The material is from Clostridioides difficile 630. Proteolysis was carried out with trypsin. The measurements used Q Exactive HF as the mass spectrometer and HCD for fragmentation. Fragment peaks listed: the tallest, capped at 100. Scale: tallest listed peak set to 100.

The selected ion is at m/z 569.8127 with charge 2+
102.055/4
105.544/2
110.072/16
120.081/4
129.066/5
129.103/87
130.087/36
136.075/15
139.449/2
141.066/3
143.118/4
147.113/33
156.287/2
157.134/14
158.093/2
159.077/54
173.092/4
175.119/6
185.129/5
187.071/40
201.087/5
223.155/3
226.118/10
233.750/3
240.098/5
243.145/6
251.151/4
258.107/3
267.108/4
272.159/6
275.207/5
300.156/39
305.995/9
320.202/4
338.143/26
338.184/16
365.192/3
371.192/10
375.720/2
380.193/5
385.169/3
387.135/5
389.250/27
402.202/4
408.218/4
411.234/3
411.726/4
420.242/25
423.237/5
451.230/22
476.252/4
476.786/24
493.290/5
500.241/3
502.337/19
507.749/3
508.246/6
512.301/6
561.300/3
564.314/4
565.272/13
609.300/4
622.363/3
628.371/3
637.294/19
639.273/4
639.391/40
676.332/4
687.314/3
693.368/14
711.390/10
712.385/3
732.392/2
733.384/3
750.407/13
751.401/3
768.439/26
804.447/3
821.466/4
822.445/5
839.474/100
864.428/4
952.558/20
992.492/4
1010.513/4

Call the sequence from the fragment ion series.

The precursor's neutral mass is 1137.611 Da, given m/z 569.8127 and charge 2+.

y series | from C-terminus | start H2O + H+ (19.018):
y1 147.113: +128.095 = K
y2 275.207: +128.094 = K
y3 389.250: +114.043 = N
y4 502.337: +113.087 = L/I
y5 639.391: +137.054 = H
y6 768.439: +129.048 = E
y7 839.474: +71.035 = A
y8 952.558: +113.084 = L/I
Interval from the last y ion to the full peptide (MH+): 186.06 = possibly W, or A + D, or E + G

The b series goes from the N-terminus, and its starting value is a proton (1.007):
b? 187.071: +186.064 = possibly W, or A + D, or E + G
b? 300.156: +113.085 = L/I
b? 371.192: +71.036 = A
b? 500.241: +129.049 = E
b? 637.294: +137.053 = H
b? 864.428: +227.134 = possibly A + R, or L/I + N, or Q + V
MH+ - H2O - last b ion: 256.18 = a mass that would fit K + K

Reading, N- to C-terminus: (186.064 Da)LAEHLNKK (unresolved stretches are given as masses). Read L as L or I.

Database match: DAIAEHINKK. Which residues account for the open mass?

Gap 186.064 -> DA (186.064)
Its calculated mass is 1137.614 Da, and the precursor gives 1137.611.

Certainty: very high, 99%
Ion assignments: E immonium (102.06) | H immonium (110.07) | y1-H2O (129.10) | y1-NH3 (130.09) | y1 (147.11) | int(AI-CO) (157.13) | a2 (159.08) | int(AE-CO) (173.09) | int(AI) (185.13) | b2 (187.07) | int(AE) (201.09) | int(HI-CO) (223.16) | int(NK) (243.15) | int(HI) (251.15) | int(EH) (267.11) | a3 (272.16) | y2 (275.21) | b3 (300.16) | y5++ (320.20) | int(AEH) (338.14) | int(HIN) (365.19) | b4 (371.19) | y6-H2O++ (375.72) | int(EHI) (380.19) | y3 (389.25) | y7-H2O++ (411.23) | y7-NH3++ (411.73) | y7++ (420.24) | int(IAEH) (451.23) | y8++ (476.79) | int(HINK) (493.29) | b5 (500.24) | y4 (502.34) | y9++ (512.30) | precursor-NH3++ (561.30) | a6 (609.30) | y5-NH3 (622.36) | b6 (637.29) | y5 (639.39) | y6-NH3 (751.40) | y6 (768.44) | y7-H2O (821.47) | y7-NH3 (822.45) | y7 (839.47) | b8 (864.43) | y8 (952.56)